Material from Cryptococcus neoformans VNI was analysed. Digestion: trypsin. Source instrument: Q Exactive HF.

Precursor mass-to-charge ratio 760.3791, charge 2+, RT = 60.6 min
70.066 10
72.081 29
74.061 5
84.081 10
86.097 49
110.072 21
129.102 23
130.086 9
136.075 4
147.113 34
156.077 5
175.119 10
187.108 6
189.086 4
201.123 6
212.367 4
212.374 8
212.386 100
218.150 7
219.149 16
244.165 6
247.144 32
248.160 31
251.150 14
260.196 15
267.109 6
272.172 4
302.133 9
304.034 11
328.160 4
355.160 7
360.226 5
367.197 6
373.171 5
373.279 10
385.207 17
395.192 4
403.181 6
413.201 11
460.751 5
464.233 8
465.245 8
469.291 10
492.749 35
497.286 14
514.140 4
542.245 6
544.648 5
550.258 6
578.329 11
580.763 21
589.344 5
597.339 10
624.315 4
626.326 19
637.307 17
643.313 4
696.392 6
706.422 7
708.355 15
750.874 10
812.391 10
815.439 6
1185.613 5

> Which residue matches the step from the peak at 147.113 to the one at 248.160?
Gap 101.047: threonine (T), residue mass 101.048.

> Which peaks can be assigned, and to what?
147.113 y1 +K | 248.160 y2 +T | 464.233 y4 +SE | 708.355 y6 +PF | 580.763 y10++ | 637.307 y11++ +L | 247.144 b2 +FV | 360.226 b3 +L | 497.286 b4 +H | 626.326 b5 +E | 812.391 b7 +GE | 129.102 y1-H2O | 130.086 y1-NH3 | 219.149 a2 | 469.291 a4 | 251.150 int(LH) | 267.109 int(HE) | 70.066 immonium P | 72.081 immonium V | 74.061 immonium T | 84.081 immonium K-NH3 | 86.097 immonium L/I | 110.072 immonium H

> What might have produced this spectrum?
FVLHEGEPFSETK (0.90)

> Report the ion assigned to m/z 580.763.
The peak at m/z 580.763 is y10++: the last 10 residues (HEGEPFSETK), charge 2+.

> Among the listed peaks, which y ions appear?
y1, y2, y4, y6, y10 and y11.